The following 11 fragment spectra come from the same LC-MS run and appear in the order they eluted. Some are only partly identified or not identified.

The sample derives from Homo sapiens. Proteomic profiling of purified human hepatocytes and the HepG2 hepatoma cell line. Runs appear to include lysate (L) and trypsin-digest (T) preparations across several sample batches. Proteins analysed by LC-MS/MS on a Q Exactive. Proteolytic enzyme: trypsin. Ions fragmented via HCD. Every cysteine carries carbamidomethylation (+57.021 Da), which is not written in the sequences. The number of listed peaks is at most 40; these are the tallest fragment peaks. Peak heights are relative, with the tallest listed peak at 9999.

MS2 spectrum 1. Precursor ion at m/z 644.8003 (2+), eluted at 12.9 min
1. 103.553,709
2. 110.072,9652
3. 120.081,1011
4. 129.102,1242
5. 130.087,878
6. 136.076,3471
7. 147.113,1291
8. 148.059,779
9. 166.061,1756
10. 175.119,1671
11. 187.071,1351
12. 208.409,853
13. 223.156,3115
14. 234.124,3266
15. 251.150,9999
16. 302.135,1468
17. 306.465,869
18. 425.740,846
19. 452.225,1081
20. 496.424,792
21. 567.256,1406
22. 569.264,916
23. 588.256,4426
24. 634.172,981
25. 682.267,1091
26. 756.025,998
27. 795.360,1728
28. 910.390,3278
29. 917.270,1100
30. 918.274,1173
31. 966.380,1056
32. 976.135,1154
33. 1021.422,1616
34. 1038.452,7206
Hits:
1. LHQDIN[Deamidated]DYNR | 0.99
Calculated monoisotopic mass: 1287.5844 Da | Backbone bonds with an ion: 7 of 9
Peak identities:
175.12: y1
452.23: y3
567.26: y4
795.36: y6
910.39: y7
1038.45: y8
588.26: y9 2+
251.15: b2
1021.42: y8-NH3
223.16: a2
110.07: Imm-H
136.08: Imm-Y

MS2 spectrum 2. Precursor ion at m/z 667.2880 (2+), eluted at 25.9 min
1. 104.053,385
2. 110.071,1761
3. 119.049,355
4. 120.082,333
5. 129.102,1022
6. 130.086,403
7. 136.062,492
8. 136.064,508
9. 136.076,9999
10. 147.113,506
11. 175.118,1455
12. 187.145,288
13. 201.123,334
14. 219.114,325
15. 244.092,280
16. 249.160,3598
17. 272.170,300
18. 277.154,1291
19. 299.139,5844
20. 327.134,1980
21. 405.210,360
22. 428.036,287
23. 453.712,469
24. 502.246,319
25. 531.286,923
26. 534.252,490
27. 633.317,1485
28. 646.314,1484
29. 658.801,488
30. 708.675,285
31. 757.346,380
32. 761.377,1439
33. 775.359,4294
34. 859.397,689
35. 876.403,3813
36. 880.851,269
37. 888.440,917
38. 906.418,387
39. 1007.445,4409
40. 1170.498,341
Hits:
1. YYMN[Deamidated]QVEETR | 0.99
Calculated monoisotopic mass: 1332.5656 Da | Backbone bonds with an ion: 8 of 9
Peak identities:
175.12: y1
405.21: y3
534.25: y4
633.32: y5
761.38: y6
876.40: y7
1007.45: y8
1170.50: y9
327.13: b2
299.14: a2
244.09: int N[Deamidated]Q
104.05: Imm-M
136.08: Imm-Y

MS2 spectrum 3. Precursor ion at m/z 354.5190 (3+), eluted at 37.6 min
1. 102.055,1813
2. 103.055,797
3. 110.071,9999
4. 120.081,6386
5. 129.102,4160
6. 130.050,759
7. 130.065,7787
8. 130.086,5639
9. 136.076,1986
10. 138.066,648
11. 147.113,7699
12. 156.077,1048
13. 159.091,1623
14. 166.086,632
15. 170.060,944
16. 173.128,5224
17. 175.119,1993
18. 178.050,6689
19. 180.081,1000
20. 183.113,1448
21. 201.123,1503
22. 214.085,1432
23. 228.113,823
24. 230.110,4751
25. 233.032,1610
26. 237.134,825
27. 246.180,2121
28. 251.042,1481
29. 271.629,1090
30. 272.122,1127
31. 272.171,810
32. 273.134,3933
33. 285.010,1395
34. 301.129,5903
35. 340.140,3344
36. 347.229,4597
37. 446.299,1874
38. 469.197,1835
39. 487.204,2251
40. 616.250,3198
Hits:
1. HYWEVTVK | 0.99
Calculated monoisotopic mass: 1060.5342 Da | Backbone bonds with an ion: 6 of 7
Peak identities:
147.11: y1
246.18: y2
347.23: y3
446.30: y4
301.13: b2
487.20: b3
616.25: b4
129.10: y1-H2O
130.09: y1-NH3
469.20: b3-H2O
273.13: a2
173.13: int VT-CO
183.11: int VT-H2O
201.12: int VT
102.06: Imm-E
110.07: Imm-H
136.08: Imm-Y
159.09: Imm-W

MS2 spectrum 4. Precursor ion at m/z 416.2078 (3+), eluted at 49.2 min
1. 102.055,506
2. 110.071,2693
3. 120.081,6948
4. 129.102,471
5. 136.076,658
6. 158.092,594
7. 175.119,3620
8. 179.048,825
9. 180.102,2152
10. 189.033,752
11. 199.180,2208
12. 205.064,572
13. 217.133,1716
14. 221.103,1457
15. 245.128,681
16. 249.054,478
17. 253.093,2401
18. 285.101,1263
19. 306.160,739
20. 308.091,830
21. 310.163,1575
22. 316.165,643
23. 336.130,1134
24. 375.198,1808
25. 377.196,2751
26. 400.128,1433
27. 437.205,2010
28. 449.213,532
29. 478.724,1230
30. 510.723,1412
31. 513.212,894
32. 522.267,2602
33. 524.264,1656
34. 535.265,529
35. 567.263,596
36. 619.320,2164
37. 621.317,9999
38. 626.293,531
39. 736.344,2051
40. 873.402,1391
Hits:
1. IIM[Oxidation]HDPFAMR | 0.99
Calculated monoisotopic mass: 1245.5998 Da | Backbone bonds with an ion: 9 of 9
Peak identities:
175.12: y1
306.16: y2
377.20: y3
524.26: y4
621.32: y5
736.34: y6
873.40: y7
437.21: y7 2+
510.72: y8 2+
567.26: y9 2+
626.29: b5
158.09: y1-NH3
478.72: y8-CH4SO 2+
535.27: y9-CH4SO 2+
199.18: a2
217.13: int PF-CO
245.13: int PF
253.09: int HD
285.10: int M[Oxidation]H
316.17: int PFA
400.13: int M[Oxidation]HD
513.21: int IM[Oxidation]HD
110.07: Imm-H
120.08: Imm-F

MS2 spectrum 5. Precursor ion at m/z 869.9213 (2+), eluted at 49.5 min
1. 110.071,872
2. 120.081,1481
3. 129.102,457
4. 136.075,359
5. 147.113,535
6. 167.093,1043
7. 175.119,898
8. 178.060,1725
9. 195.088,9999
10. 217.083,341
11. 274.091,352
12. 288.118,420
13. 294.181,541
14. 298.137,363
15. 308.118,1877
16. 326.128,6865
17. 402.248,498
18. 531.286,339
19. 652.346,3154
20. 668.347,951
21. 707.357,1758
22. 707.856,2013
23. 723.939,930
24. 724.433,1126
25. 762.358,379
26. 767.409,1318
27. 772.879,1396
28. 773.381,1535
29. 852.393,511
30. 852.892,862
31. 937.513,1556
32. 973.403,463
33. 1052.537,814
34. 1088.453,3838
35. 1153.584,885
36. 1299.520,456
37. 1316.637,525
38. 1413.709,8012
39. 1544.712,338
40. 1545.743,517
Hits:
1. GHMPYTDAVVHEVQR | 0.99
Calculated monoisotopic mass: 1737.8257 Da | Backbone bonds with an ion: 11 of 14
Peak identities:
175.12: y1
402.25: y3
531.29: y4
668.35: y5
767.41: y6
937.51: y8
1052.54: y9
1153.58: y10
1316.64: y11
1413.71: y12
707.36: y12 2+
772.88: y13 2+
195.09: b2
326.13: b3
308.12: b3-H2O
167.09: a2
298.14: a3
217.08: int TD
288.12: int TDA
110.07: Imm-H
136.08: Imm-Y
707.86: y12 2+ 13C
773.38: y13 2+ 13C

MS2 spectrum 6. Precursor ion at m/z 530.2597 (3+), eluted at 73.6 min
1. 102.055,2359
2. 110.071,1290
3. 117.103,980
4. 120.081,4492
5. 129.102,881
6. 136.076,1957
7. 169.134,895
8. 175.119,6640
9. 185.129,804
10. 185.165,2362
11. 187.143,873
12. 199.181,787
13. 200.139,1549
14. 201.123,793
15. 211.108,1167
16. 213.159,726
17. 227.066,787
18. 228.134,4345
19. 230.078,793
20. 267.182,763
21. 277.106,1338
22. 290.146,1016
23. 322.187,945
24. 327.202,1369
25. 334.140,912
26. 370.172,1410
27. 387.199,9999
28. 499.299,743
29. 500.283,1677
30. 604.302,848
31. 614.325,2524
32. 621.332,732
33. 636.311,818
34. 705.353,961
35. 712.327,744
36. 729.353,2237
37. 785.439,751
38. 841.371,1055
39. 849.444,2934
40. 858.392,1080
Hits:
1. VQVFEGAEDNLPDR | 0.99
Calculated monoisotopic mass: 1587.7529 Da | Backbone bonds with an ion: 9 of 13
Peak identities:
175.12: y1
290.15: y2
387.20: y3
500.28: y4
614.33: y5
729.35: y6
858.39: y7
228.13: b2
327.20: b3
370.17: y3-NH3
712.33: y6-NH3
841.37: y7-NH3
211.11: b2-NH3
200.14: a2
230.08: int DN
334.14: int FEG
102.06: Imm-E
120.08: Imm-F

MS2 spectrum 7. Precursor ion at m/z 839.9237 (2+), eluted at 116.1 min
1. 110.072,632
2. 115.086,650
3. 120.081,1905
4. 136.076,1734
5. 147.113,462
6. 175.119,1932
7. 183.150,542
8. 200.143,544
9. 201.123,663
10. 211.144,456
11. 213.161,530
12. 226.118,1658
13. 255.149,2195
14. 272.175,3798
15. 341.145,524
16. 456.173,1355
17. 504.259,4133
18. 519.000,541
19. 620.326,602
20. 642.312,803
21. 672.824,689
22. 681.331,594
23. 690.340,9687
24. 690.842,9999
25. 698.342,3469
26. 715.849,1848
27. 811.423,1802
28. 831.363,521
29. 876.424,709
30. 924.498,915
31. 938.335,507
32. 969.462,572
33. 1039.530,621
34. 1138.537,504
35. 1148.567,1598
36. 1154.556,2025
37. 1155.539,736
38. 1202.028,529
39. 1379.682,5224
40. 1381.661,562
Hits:
1. WLPQN[Deamidated]DLLGHPMTR | 0.98
Calculated monoisotopic mass: 1677.8297 Da | Backbone bonds with an ion: 8 of 13
Peak identities:
175.12: y1
504.26: y4
698.34: y6
811.42: y7
924.50: y8
1039.53: y9
1154.56: y10
1379.68: y12
690.34: y12 2+
681.33: y12-H2O 2+
272.18: a2
183.15: int LP-CO
211.14: int LP
226.12: int PQ
341.15: int PQN[Deamidated]
456.17: int PQN[Deamidated]D
110.07: Imm-H
690.84: y12 2+ 13C

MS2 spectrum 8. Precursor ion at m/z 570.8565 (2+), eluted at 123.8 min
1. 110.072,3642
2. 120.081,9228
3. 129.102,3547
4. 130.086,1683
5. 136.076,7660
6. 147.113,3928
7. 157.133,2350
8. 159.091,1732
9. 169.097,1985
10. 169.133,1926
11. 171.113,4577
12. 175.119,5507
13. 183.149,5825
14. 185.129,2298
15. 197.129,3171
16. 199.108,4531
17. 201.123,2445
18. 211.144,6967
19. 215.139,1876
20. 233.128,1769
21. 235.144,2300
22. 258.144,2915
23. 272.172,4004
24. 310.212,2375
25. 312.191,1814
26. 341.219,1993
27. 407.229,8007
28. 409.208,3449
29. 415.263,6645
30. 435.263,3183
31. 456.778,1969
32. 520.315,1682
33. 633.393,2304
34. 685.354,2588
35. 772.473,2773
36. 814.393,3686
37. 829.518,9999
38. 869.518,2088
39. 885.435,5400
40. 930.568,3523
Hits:
1. LPTPVLLPYK | 0.99
Calculated monoisotopic mass: 1139.6954 Da | Backbone bonds with an ion: 6 of 9
Peak identities:
147.11: y1
407.23: y3
520.32: y4
633.39: y5
829.52: y7
415.26: y7 2+
930.57: y8
211.14: b2
312.19: b3
129.10: y1-H2O
130.09: y1-NH3
456.78: y8-H2O 2+
183.15: a2
169.13: int PV-CO
171.11: int PT-CO
197.13: int PV
199.11: int PT
310.21: int PVL
136.08: Imm-Y

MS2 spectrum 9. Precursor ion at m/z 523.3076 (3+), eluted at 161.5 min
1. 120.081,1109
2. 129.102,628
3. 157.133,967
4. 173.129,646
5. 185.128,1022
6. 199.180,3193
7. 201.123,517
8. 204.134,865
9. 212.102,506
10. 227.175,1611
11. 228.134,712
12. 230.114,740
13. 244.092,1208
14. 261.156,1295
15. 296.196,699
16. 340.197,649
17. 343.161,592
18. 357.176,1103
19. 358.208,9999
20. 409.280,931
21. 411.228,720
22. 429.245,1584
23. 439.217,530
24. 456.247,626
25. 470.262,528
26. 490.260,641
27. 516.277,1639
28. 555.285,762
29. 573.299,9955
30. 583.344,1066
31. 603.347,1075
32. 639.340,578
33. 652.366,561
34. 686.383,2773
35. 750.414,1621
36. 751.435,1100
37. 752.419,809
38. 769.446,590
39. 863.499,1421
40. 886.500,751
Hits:
1. LILNEVSLLGSAPGGK | 0.99
Calculated monoisotopic mass: 1566.8981 Da | Backbone bonds with an ion: 11 of 15
Peak identities:
204.13: y2
261.16: y3
358.21: y4
429.25: y5
516.28: y6
573.30: y7
686.38: y8
886.50: y10
227.18: b2
583.34: b5
769.45: b7
129.10: y1-H2O
340.20: y4-H2O
555.29: y7-H2O
751.44: b7-H2O
752.42: b7-NH3
199.18: a2
173.13: int SL-CO
201.12: int SL
212.10: int PGG
228.13: int LN
244.09: int NE
343.16: int NEV
357.18: int LNE
456.25: int LNEV
470.26: int ILNE

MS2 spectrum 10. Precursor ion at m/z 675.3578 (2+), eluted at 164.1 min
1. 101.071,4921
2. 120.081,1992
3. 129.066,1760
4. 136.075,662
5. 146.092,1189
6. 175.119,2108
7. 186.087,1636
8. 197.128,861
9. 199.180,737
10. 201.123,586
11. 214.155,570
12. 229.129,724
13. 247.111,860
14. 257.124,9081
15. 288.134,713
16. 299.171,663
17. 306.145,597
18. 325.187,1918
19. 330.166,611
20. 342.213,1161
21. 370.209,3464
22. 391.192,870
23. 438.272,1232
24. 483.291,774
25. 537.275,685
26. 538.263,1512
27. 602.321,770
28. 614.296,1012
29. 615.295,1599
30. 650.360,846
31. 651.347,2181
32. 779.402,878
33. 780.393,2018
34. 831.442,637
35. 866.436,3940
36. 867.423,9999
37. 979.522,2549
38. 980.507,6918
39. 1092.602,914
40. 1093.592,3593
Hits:
1. AGQLLSELFTN[Deamidated]R | 0.70
2. AGQLISELFTN[Deamidated]R | 0.25
These differ only by I and L, which have the same mass.
Peak identities, assuming the first:
175.12: y1
391.19: y3
538.26: y4
651.35: y5
780.39: y6
867.42: y7
980.51: y8
1093.59: y9
129.07: b2
257.12: b3
370.21: b4
483.29: b5
602.32: y10-H2O 2+
101.07: a2
229.13: a3
342.21: a4
186.09: int GQ
201.12: int LS
299.17: int GQL
330.17: int LSE
120.08: Imm-F

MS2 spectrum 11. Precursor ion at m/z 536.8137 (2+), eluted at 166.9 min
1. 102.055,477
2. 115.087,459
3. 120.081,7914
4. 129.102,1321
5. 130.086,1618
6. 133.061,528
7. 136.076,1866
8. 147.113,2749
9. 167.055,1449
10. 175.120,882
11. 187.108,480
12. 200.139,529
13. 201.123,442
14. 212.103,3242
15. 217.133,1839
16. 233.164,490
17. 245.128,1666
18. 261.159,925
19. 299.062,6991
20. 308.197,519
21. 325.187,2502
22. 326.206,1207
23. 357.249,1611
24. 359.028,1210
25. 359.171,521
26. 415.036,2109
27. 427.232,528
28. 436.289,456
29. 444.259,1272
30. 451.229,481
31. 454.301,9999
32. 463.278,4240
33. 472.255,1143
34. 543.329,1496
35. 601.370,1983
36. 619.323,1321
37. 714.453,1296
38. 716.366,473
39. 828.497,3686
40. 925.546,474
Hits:
1. FPNLFPPLK | 0.99
Calculated monoisotopic mass: 1071.6117 Da | Backbone bonds with an ion: 7 of 8
Peak identities:
147.11: y1
357.25: y3
454.30: y4
601.37: y5
714.45: y6
828.50: y7
925.55: y8
463.28: y8 2+
245.13: b2
359.17: b3
472.26: b4
619.32: b5
129.10: y1-H2O
130.09: y1-NH3
436.29: y4-H2O
217.13: a2
444.26: a4
212.10: int PN
233.16: int LF-CO
261.16: int LF
308.20: int PPL
325.19: int PNL
120.08: Imm-F